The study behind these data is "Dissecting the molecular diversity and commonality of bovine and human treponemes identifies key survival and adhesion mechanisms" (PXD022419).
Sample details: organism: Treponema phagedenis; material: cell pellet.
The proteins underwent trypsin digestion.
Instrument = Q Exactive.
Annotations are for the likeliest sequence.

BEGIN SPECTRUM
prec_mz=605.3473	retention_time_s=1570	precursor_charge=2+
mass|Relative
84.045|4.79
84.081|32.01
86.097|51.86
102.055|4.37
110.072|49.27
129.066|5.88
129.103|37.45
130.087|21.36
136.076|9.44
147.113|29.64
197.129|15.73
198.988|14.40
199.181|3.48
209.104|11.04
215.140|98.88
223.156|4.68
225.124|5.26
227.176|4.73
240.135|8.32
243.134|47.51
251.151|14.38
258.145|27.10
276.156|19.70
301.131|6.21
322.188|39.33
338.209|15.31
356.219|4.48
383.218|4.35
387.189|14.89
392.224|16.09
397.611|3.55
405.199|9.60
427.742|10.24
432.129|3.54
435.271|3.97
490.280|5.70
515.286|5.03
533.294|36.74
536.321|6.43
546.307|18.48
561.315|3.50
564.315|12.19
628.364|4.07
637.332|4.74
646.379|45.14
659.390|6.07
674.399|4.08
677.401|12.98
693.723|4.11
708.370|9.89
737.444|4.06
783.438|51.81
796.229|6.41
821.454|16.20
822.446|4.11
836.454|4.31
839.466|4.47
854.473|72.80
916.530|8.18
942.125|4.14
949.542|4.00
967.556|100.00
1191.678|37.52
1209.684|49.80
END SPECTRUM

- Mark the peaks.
  147.113: y_1 +K; 276.156: y_2 +E; 405.199: y_3 +E; 533.294: y_4 +K; 646.379: y_5 +L; 783.438: y_6 +H; 392.224: y_6(2+); 854.473: y_7 +A; 427.742: y_7(2+); 967.556: y_8 +L; 243.134: b_2 +EI; 356.219: b_3 +L; 564.315: b_5 +AH; 677.401: b_6 +L; 129.103: y_1-H2O; 130.087: y_1-NH3; 258.145: y_2-H2O; 387.189: y_3-H2O; 515.286: y_4-H2O; 628.364: y_5-H2O; 383.218: y_6-H2O(2+); 949.542: y_8-H2O; 225.124: b_2-H2O; 338.209: b_3-H2O; 546.307: b_5-H2O; 659.390: b_6-H2O; 916.530: b_8-H2O; 102.055: a_1; 215.140: a_2; 536.321: a_5; 1209.684: parent; 199.181: int IL-CO; 209.104: int AH; 223.156: int HL-CO; 227.176: int IL; 251.151: int HL; 322.188: int LAH; 435.271: int ILAH; 84.045: imm(E-H2O); 84.081: imm(K-NH3); 86.097: imm(L/I); 110.072: imm(H)

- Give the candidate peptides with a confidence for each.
  EILAHLKEEK
Conf.: 99%